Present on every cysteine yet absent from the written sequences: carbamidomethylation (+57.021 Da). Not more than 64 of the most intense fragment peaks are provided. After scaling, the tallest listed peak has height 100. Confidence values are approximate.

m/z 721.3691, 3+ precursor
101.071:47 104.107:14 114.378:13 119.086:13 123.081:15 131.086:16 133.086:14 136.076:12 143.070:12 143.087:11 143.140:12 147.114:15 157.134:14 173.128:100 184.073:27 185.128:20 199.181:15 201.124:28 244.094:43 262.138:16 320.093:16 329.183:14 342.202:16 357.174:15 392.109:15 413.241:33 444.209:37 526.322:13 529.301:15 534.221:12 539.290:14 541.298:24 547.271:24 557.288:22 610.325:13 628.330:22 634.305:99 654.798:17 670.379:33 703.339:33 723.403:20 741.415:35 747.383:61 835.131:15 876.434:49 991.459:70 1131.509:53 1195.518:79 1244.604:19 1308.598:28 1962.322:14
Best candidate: no reliable match

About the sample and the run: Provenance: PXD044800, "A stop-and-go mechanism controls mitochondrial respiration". Species: Saccharomyces cerevisiae. Sample conditions: material: mitochondria. The protease used was trypsin. Tandem mass spectra were obtained on Orbitrap Exploris 480.